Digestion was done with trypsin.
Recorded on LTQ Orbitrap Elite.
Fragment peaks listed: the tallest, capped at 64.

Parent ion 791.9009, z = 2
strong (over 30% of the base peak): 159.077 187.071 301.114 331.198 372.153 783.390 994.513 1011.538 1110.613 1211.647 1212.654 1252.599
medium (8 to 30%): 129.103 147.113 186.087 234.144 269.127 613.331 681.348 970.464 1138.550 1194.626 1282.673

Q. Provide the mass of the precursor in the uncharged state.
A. 1581.787 Da, which is the difference m/z − 1.00728 multiplied by 2.

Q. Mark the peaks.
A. y1 +K 147.113, y2 +S 234.144, y3 +P 331.198, y6 +PAN 613.331, y9 +NQR 1011.538, y10 +V 1110.613, y11 +T 1211.647, y12 +A 1282.673, b2 +GE 187.071, b3 +N 301.114, b4 +A 372.153, b9 970.464, b11 +PA 1138.550, b12 +N 1252.599, y1-18 129.103, y9-17 994.513, y11-17 1194.626, a2 159.077, p-17(2+) 783.390, internal NA 186.087, y11+i 1212.654

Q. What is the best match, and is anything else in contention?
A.
- GENATVNQRPANPSK 99%

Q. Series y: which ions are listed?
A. y1, y2, y3, y6, y9, y10, y11 and y12.

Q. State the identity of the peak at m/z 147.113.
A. The ion observed at m/z 147.113 is y1. It represents the last residue (K), charge 1+.

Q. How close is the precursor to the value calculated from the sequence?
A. Calculation gives m/z 791.9002, hence an error of +0.8 ppm.

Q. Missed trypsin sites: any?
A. No missed sites.